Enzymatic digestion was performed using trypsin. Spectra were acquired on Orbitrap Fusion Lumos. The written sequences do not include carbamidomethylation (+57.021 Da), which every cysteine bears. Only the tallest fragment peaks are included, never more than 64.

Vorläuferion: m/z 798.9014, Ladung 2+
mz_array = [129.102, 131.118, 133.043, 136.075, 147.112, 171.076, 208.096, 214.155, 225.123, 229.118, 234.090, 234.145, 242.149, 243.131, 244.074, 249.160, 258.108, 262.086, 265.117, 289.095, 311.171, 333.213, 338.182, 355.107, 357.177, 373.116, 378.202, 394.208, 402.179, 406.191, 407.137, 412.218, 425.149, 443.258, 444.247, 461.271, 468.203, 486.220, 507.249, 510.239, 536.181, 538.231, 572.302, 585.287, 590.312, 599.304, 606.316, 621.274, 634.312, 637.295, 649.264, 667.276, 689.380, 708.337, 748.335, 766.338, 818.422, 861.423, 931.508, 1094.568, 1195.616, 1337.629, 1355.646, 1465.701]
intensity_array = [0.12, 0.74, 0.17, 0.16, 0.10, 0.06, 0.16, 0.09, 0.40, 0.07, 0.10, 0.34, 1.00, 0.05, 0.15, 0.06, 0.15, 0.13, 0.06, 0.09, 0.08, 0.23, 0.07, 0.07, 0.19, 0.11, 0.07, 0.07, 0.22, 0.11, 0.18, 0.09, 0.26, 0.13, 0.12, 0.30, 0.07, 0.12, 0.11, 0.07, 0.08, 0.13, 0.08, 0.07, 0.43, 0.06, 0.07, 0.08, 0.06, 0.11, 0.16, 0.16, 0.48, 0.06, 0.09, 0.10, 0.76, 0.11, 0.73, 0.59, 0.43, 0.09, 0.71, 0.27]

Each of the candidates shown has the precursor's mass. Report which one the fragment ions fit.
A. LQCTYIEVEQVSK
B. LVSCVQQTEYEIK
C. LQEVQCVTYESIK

Final answer: A, LQCTYIEVEQVSK.

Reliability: confident
Peak labels: 129.102 y1-H2O; 133.043 imm C(cam); 136.075 imm Y; 147.112 y1; 214.155 a2; 225.123 b2-NH3; 229.118 int(EV); 234.090 int(CT-CO); 234.145 y2; 242.149 b2; 243.131 int(IE); 244.074 int(CT-H2O); 258.108 int(EQ); 262.086 int(CT); 265.117 int(TY); 289.095 int(QC); 333.213 y3; 357.177 int(VEQ); 378.202 int(TYI); 402.179 b3; 407.137 int(CTY-H2O); 425.149 int(CTY); 443.258 y4-H2O; 444.247 y4-NH3; 461.271 y4; 486.220 int(EVEQ); 538.231 int(CTYI); 572.302 y5-H2O; 590.312 y5; 649.264 b5-NH3; 689.380 y6; 818.422 y7; 931.508 y8; 1094.568 y9; 1195.616 y10; 1337.629 y11-H2O; 1355.646 y11; 1465.701 y12-H2O